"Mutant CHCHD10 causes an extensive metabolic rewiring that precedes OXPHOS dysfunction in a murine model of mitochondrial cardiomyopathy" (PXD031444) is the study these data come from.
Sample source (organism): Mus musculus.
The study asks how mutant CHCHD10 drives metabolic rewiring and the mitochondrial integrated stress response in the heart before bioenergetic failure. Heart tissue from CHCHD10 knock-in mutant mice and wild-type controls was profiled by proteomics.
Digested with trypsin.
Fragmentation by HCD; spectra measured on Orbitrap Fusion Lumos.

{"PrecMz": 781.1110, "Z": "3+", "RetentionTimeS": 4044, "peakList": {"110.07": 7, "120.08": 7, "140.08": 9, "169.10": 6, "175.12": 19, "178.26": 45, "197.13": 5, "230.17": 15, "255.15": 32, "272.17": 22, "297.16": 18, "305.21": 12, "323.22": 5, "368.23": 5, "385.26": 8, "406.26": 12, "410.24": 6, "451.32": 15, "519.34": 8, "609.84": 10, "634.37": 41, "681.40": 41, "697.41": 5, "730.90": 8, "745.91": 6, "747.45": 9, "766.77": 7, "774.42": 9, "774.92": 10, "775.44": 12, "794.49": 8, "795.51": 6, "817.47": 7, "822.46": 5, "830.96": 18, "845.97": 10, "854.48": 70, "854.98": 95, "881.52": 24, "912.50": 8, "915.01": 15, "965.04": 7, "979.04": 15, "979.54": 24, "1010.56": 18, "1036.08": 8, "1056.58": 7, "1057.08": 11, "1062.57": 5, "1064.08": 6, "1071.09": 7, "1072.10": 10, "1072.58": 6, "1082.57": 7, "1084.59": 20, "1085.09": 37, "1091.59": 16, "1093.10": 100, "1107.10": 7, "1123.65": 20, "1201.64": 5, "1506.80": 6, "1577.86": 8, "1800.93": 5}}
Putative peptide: (tmtpro)-TLDISNNRLESLPAQLPR - 0.99
Mods: a TMTpro tag on the N-terminus
Theoretical neutral mass: 2340.3086 Da
Precursor mass error: +1.1 ppm
Share of listed intensity explained: 60%
Cleavages seen: 14 of 17
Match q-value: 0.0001
Source protein: Oligodendrocyte-myelin glycoprotein (Omg, Q63912)
Position in protein: 82-99
Species: Mus musculus
Order not shown by the fragments: S5-N7, P13-A14
Fragment assignments: 175.12 = y(1)+ +R; 272.17 = y(2)+ +P; 385.26 = y(3)+ +L; 681.40 = y(6)+ +PAQ; 794.49 = y(7)+ +L; 881.52 = y(8)+ +S; 1010.56 = y(9)+ +E; 1123.65 = y(10)+ +L; 854.48 = y(15)++; 406.26 = b(1)+ +(tmtpro)-T; 519.34 = b(2)+ +L; 634.37 = b(3)+ +D; 747.45 = b(4)+ +I; 1062.57 = b(7)+ +SNN; 609.84 = b(8)++ +R; 730.90 = b(10)++ +LE; 774.42 = b(11)++ +S; 830.96 = b(12)++ +L; 915.01 = b(14)++ +PA; 979.04 = b(15)++ +Q; 255.15 = y(2)-NH3+; 368.23 = y(3)-NH3+; 745.91 = y(13)-NH3++; 845.97 = y(15)-NH3++; 1201.64 = b(8)-NH3+; 775.44 = parent-NH3+++; 169.10 = int(PA); 297.16 = int(PAQ); 410.24 = int(LPAQ); 305.21 = whole tag; 774.92 = b(11)++ isotope; 854.98 = y(15)++ isotope; 979.54 = b(15)++ isotope